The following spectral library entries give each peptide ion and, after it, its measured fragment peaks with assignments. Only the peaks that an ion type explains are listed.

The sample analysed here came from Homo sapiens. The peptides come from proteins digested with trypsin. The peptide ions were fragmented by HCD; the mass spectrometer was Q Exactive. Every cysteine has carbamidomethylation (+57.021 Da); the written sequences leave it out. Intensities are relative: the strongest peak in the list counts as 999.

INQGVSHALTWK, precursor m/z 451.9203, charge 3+
147.11 [999][y1]  129.10 [906][y1-H2O]  130.09 [498][y1-NH3]  595.31 [490][b11-H2O++]  110.07 [394][imm. H]  547.33 [365][y4]  738.38 [336][y6-NH3]  555.29 [231][y10-NH3++]  101.07 [201][imm. Q]  618.37 [190][y5]
333.19 [189][y2]  842.47 [146][y7]  421.74 [140][y7++]  159.09 [129][imm. W]  228.14 [118][b2]  471.26 [117][y8++]
Assignment confidence: confident, 99%

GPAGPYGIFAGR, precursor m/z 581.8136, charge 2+
86.10 [999][imm. L/I]  175.12 [707][y1]  155.08 [633][b2]  127.09 [560][a2]  937.50 [541][y9]  880.48 [438][y8]  1008.54 [402][y10]  620.36 [398][y6]  120.08 [336][imm. F]  136.08 [274][imm. Y]
450.25 [229][y4]  226.12 [222][b3]  783.42 [178][y7]  283.14 [164][b4]  208.11 [124][b3-H2O]  169.10 [118][internal-PA]  440.74 [111][y8++]  141.10 [100][internal-PA-CO]  158.09 [95][y1-NH3]  198.13 [74][a3]
171.11 [74][internal-GI]  255.15 [73][a4]  112.09 [62][imm. R-NH3]
Assignment confidence: confident, 99%

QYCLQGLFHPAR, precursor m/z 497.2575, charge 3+
120.08 [999][imm. F]  343.21 [690][y3]  110.07 [584][imm. H]  136.08 [447][imm. Y]  480.27 [336][y4]  627.35 [325][y5]  133.04 [324][imm. C(cam)]  175.12 [308][y1]  797.45 [283][y7]  435.13 [236][b3-NH3]
491.26 [213][precursor-H2O+++]  780.42 [165][y7-NH3]  732.32 [157][b6-H2O]  399.23 [145][y7++]  463.26 [124][y8++]  455.24 [110][internal-GLFH]  264.14 [109][a2]  274.12 [105][b2-H2O]  240.64 [103][y4++]  845.40 [88][b7-H2O]
314.18 [87][y5++]
Assignment confidence: confident, 99%

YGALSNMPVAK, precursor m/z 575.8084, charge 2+
136.08 [999][imm. Y]  86.10 [814][imm. L/I]  129.10 [331][y1-H2O]  147.11 [235][y1]  84.08 [177][imm. K-NH3]  200.14 [159][y2-H2O]  221.09 [152][b2]  292.13 [128][b3]  414.28 [121][y4]  201.12 [114][y2-NH3]
746.40 [108][y7]  130.09 [106][y1-NH3]  218.15 [99][y2]  545.31 [99][y5]  567.30 [87][precursor-NH3++]  104.05 [76][imm. M]  834.40 [71][b8]  87.06 [55][imm. N]
Assignment confidence: confident, 99%